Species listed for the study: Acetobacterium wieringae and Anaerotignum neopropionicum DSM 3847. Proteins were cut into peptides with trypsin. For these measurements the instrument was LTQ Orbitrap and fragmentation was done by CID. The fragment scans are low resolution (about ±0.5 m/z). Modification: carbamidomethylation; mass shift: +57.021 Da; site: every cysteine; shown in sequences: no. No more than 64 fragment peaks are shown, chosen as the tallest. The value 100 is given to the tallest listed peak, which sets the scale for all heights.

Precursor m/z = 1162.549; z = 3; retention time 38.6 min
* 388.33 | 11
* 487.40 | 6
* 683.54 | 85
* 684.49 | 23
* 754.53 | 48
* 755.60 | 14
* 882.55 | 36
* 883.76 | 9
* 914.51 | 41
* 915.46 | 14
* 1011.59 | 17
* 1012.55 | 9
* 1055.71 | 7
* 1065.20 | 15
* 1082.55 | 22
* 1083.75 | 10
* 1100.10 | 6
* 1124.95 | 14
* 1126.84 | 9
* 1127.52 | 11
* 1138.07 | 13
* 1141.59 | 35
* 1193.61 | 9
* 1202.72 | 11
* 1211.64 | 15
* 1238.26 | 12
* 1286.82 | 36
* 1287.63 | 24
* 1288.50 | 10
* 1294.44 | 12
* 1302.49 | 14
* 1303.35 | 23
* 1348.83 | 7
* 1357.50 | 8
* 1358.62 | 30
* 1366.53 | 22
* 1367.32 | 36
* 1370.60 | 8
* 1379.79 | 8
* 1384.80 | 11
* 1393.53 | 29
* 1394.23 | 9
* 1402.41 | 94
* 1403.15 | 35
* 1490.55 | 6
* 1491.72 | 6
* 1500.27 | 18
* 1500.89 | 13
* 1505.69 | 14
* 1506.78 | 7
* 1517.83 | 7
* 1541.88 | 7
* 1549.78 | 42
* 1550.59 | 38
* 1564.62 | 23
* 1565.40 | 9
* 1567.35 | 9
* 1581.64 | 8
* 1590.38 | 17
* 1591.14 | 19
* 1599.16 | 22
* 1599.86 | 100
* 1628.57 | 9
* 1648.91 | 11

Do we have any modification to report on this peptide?
Reportable modification: yes; oxidation on M13 and oxidation on M19.

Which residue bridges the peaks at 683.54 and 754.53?
The match is alanine (A): gap 70.99, residue mass 71.04.

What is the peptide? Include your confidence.
1) TKEPGSQGEPLYM[Oxidation]DVCTAM[Oxidation]FEAEQAPVVVGGR (90%)

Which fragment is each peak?
388.33 -> y4 | 487.40 -> y5 +V | 683.54 -> y7 +PV | 754.53 -> y8 +A | 882.55 -> y9 +Q | 1011.59 -> y10 +E | 1082.55 -> y11 +A | 1211.64 -> y12 +E | 1358.62 -> y13 +F | 1505.69 -> y14 +M[Oxidation] | 1100.10 -> y20(2+) | 1286.82 -> y23(2+) +PLY | 1379.79 -> y25(2+) +GE | 1564.62 -> y29(2+) | 914.51 -> b9 | 1648.91 -> b15 | 1138.07 -> b20(2+) | 1202.72 -> b21(2+) +E | 1302.49 -> b23(2+) +AE | 1366.53 -> b24(2+) +Q | 1402.41 -> b25(2+) +A | 1500.27 -> b27(2+) +PV | 1599.16 -> b29(2+) +VV | 1370.60 -> y25-H2O(2+) | 1055.71 -> b19-H2O(2+) | 1590.38 -> b29-H2O(2+) | 1193.61 -> b21-H2O(2+) or y12-H2O | 1238.26 -> y22(2+) or b22(2+) | 1549.78 -> b14 or b28(2+) | 684.49 -> y7 M+1 | 755.60 -> y8 M+1 | 915.46 -> b9 M+1 | 1012.55 -> y10 M+1 | 1083.75 -> y11 M+1

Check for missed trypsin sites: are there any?
1, C-terminal to K2.

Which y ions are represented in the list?
y4, y5, y7, y8, y9, y10, y11, y12, y13, y14, y20, y23, y25 and y29.